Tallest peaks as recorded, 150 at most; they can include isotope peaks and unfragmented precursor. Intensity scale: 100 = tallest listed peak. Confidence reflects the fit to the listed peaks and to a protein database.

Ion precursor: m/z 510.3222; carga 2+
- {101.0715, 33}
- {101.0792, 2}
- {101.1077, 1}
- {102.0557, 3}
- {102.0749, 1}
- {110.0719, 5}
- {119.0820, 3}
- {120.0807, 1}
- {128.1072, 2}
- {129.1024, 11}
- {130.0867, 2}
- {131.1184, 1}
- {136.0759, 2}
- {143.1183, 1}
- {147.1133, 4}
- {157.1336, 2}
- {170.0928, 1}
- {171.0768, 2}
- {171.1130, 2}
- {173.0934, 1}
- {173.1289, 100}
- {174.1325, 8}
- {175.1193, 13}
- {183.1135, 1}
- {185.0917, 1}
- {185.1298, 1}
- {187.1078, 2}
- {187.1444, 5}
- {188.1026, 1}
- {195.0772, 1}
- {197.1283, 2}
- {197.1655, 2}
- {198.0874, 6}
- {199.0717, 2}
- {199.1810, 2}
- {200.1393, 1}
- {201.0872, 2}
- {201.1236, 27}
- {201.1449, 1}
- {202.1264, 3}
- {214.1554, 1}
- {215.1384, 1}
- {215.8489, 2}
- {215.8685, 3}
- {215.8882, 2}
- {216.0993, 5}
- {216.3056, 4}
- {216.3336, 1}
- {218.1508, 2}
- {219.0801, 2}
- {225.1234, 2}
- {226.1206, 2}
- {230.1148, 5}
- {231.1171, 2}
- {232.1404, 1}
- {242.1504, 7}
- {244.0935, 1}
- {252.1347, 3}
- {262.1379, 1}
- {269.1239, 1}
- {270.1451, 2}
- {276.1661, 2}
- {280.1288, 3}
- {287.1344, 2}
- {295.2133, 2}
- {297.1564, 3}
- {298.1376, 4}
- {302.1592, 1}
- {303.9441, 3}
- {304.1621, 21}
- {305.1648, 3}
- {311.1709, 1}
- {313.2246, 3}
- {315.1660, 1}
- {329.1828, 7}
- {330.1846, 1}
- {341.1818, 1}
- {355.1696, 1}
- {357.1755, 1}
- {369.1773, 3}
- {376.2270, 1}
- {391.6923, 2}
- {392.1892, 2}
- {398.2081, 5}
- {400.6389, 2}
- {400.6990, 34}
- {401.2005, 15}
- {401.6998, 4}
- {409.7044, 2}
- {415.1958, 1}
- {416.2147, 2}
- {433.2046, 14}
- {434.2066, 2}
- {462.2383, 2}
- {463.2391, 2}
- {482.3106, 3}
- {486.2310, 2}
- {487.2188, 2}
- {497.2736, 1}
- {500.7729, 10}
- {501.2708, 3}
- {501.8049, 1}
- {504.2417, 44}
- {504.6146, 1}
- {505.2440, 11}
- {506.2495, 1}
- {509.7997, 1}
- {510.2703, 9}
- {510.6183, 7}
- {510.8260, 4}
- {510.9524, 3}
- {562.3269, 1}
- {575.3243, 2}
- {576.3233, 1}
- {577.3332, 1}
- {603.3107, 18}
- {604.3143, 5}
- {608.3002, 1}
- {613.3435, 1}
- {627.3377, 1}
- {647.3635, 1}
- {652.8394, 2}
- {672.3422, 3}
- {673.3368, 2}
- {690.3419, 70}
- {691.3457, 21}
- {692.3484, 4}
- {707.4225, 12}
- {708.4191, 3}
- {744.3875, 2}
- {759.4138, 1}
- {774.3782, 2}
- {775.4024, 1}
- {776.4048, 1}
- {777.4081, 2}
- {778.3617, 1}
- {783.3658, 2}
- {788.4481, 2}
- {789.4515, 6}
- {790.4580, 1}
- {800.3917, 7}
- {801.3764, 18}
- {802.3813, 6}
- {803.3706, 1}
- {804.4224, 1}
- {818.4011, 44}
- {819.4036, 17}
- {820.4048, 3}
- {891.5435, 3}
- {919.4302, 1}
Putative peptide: KALPQPLPR
ID confidence: good
Alternatives: none found
Mods: none
Elemental formula: C47H82N14O11
Mass error: +1.1 ppm
Intensity explained: 9%
Backbone bonds with an ion: 5 of 8
From protein: 2-aminoethanethiol dioxygenase (Ado, Q6PDY2)
Protein's organism: Mus musculus
Measured neutral mass: 1018.630 Da
Order not shown by the fragments: P4-Q5, P6-P8
Interpreted peaks:
y1	175.12
y4	482.31
y6	707.42
y8	891.54
b2	200.14
b3	313.22
b2-NH3	183.11
b3-H2O	295.21
b4-NH3++	197.13
a1	101.11
p-NH3++	501.80
Imm-Q	101.07
Probably co-isolated: SLQSVAEER/2 at m/z 509.76, with b2 201.12, y2 304.16, b3 329.18, b4 416.21, y3 433.20, y4 504.24, y5 603.31, y6 690.34, y7 818.40

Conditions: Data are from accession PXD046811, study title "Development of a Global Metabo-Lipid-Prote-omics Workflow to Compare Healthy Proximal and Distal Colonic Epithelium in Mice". Sampled organism(s): Mus musculus. Sample details: genotype: wild type; health: healthy. Protease used: trypsin. Precursors were fragmented using HCD; instrument: Q Exactive HF-X.